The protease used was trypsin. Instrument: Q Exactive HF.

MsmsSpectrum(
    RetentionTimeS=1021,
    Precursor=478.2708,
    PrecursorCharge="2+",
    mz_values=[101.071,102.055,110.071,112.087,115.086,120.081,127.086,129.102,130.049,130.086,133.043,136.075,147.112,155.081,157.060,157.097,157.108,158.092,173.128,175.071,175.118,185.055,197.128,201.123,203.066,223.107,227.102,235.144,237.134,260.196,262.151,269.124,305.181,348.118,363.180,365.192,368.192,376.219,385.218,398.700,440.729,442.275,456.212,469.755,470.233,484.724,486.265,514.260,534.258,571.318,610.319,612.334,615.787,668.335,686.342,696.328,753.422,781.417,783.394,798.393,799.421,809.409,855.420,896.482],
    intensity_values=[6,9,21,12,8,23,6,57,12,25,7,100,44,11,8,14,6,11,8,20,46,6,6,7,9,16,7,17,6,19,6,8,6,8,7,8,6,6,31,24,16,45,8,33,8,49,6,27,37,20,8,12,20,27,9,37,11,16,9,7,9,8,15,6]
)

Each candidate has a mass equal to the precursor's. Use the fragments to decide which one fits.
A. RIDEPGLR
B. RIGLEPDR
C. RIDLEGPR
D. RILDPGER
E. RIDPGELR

Answer: A
Matched b and y ions stand at 9 for A, 4 for B, 6 for C, 4 for D and 7 for E.

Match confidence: 99%
Peak labels:
| m/z | ion |
|---|---|
| 102.06 | imm. E |
| 112.09 | imm. R-NH3 |
| 157.11 | y1-H2O |
| 158.09 | y1-NH3 |
| 175.12 | y1 |
| 368.19 | b3-NH3 |
| 385.22 | b3 |
| 442.28 | y4 |
| 469.76 | parent-NH3++ |
| 486.27 | a4 |
| 514.26 | b4 |
| 571.32 | y5 |
| 668.34 | b6 |
| 686.34 | y6 |
| 753.42 | a7 |
| 781.42 | b7 |
| 799.42 | y7 |